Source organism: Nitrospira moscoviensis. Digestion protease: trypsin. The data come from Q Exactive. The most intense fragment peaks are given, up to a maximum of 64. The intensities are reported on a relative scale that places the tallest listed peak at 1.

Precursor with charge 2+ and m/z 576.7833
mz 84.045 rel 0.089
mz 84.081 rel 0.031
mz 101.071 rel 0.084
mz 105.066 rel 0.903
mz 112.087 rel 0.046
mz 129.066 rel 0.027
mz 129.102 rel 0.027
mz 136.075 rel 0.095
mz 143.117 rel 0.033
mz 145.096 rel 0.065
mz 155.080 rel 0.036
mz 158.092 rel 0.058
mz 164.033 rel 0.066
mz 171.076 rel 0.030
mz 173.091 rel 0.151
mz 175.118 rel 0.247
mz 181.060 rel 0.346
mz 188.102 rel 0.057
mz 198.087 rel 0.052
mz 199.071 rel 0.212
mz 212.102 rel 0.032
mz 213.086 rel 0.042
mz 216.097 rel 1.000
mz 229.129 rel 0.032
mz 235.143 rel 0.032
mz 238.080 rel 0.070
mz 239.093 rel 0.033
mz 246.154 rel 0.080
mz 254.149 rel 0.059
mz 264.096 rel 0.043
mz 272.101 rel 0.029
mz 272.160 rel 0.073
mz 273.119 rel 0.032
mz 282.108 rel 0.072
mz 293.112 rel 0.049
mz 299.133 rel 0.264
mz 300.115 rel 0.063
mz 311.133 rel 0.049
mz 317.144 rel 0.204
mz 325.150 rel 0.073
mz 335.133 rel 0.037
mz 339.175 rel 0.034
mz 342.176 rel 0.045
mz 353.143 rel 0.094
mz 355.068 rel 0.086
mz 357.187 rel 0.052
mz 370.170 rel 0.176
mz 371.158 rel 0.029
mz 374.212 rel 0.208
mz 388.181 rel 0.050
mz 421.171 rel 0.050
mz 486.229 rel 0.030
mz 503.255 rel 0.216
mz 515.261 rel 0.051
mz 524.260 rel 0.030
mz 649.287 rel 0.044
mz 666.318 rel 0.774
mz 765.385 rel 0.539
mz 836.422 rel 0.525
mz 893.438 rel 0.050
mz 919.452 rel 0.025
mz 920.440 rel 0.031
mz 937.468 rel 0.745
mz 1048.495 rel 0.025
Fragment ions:
| m/z | ion |
|---|---|
| 84.045 | immonium E-H2O |
| 101.071 | immonium Q |
| 112.087 | immonium R-NH3 |
| 136.075 | immonium Y |
| 145.096 | int(TA-CO) |
| 155.080 | int(TA-H2O) |
| 158.092 | y1-NH3 |
| 173.091 | int(TA) |
| 175.118 | y1 |
| 188.102 | a2 |
| 198.087 | b2-H2O |
| 199.071 | b2-NH3 |
| 216.097 | b2 |
| 229.129 | y2-NH3 |
| 246.154 | y2 |
| 254.149 | int(TAV-H2O) |
| 272.160 | int(TAV) |
| 293.112 | int(YE) |
| 299.133 | b3-H2O |
| 300.115 | b3-NH3 |
| 317.144 | b3 |
| 325.150 | y5-NH3^2+ |
| 357.187 | y3-NH3 |
| 370.170 | b4-H2O |
| 371.158 | b4-NH3 |
| 374.212 | y3 |
| 388.181 | b4 |
| 421.171 | int(YEQ) |
| 486.229 | y4-NH3 |
| 503.255 | y4 |
| 524.260 | y9-H2O^2+ |
| 649.287 | y5-NH3 |
| 666.318 | y5 |
| 765.385 | y6 |
| 836.422 | y7 |
| 919.452 | y8-H2O |
| 920.440 | y8-NH3 |
| 937.468 | y8 |
| 1048.495 | y9-NH3 |
Leading candidate: SQTAVYEQAR [99%]
Calculated mass: 1151.5571 Da | Precursor mass error: -4.4 ppm | Bonds covered: 8 of 9 | Taxon: Nitrospira moscoviensis | Residues whose order the peaks leave open: S1-Q2